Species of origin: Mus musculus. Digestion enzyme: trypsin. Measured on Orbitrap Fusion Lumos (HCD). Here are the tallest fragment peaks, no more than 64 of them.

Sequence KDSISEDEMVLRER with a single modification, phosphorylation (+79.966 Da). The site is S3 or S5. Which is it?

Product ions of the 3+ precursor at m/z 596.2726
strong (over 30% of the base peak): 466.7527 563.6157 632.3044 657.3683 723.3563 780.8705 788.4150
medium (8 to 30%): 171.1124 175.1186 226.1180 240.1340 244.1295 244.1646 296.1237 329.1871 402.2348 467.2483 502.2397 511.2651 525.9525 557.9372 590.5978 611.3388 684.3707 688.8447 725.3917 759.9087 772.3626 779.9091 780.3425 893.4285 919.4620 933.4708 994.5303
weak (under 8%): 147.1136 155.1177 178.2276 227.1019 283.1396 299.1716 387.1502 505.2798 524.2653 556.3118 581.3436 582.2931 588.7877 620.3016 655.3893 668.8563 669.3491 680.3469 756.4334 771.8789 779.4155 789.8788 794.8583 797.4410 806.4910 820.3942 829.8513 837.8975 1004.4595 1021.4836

Site: S3. Peptide: KDS[Phospho]ISEDEMVLRER. The observation of y10^2+ at 632.3044 and y11^2+ at 688.8447 is consistent with S3 and inconsistent with S5.

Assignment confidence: 99%
Peaks accounted for: 780.8705: y13-H3PO4^2+ | 723.3563: y12-H3PO4^2+ | 563.6157: p-H3PO4^3+ | 632.3044: y10^2+ | 466.7527: y7^2+ | 688.8447: y11^2+ | 175.1186: y1 | 244.1295: b2 | 590.5978: p-NH3^3+ | 402.2348: y6^2+ | 226.1180: b2-H2O | 524.2653: y8^2+ | 227.1019: b2-NH3 | 588.7877: y9^2+ | 655.3893: y5-NH3 | 829.8513: y13^2+
Likely also present: VAQLC[Carbamidomethyl]DFNPK (2+), giving 147.1136: y1 | 171.1124: b2 | 244.1646: y2 | 299.1716: b3 | 505.2798: y4 | 620.3016: y5 | 1021.4836: y8